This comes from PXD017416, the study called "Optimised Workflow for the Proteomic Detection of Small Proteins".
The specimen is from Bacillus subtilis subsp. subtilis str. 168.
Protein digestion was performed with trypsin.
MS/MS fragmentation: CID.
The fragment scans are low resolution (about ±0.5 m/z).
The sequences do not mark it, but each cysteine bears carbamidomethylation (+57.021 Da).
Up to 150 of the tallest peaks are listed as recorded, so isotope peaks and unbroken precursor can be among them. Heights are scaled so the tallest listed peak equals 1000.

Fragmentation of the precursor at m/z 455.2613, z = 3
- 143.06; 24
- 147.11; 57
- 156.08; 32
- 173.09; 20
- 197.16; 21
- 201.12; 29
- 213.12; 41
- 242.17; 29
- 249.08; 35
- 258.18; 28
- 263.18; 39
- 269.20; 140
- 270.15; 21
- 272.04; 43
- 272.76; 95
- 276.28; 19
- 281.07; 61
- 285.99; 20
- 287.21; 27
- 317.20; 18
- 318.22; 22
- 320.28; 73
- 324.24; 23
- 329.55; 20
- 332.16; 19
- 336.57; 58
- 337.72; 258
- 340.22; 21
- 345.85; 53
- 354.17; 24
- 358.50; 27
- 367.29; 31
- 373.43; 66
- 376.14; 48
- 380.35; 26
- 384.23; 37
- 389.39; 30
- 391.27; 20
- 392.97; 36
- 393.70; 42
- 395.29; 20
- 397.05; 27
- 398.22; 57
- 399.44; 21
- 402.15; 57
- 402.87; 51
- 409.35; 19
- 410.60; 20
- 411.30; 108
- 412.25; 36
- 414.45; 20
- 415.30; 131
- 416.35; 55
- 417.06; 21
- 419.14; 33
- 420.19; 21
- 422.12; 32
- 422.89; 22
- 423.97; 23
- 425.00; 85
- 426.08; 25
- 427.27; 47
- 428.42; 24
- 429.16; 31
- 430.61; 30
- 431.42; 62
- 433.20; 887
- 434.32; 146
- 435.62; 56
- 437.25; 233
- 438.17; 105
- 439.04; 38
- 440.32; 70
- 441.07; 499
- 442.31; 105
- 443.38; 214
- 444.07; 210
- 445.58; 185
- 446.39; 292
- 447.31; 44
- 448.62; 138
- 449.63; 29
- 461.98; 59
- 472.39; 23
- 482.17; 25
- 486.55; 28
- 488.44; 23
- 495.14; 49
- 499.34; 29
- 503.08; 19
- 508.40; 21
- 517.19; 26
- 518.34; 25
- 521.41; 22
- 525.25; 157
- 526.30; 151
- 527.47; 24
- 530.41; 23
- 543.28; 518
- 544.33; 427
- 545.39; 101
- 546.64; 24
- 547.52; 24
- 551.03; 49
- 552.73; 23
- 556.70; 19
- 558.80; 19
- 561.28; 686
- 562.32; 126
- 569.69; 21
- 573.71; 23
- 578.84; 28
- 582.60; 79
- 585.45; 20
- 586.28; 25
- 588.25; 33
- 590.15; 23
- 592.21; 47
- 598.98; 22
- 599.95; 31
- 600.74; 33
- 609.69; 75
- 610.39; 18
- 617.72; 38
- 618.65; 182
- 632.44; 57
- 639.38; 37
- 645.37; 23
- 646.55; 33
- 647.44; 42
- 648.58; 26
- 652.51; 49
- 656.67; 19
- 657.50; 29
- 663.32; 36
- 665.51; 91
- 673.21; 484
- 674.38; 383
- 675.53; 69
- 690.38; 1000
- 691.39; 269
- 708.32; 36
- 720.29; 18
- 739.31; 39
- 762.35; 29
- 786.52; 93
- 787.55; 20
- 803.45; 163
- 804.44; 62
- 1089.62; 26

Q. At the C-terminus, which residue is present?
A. The residue is lysine (K).

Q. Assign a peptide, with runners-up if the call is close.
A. (+43.01)-RLETFLQGTKK
ID confidence: 85%
Runners-up: none of these (15%)

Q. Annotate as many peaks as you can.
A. 147.11: y1, 337.72: y6²⁺, 376.14: y3, 411.30: y7²⁺, 415.30: y4-H2O, 433.20: y4, 434.32: y4 13C, 525.25: b4-H2O, 543.28: b4, 561.28: y5, 562.32: y5 13C, 690.38: b5, 691.39: b5 13C, 803.45: b6, 1089.62: b9

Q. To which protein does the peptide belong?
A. Putative aldehyde dehydrogenase DhaS (dhaS, O34660), residues 11 to 21.

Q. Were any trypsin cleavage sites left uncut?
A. It contains 2, located after R1 and K10.

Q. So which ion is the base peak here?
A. For m/z 690.38, the assignment is b5: the first 5 residues (RLETF), charge 1+.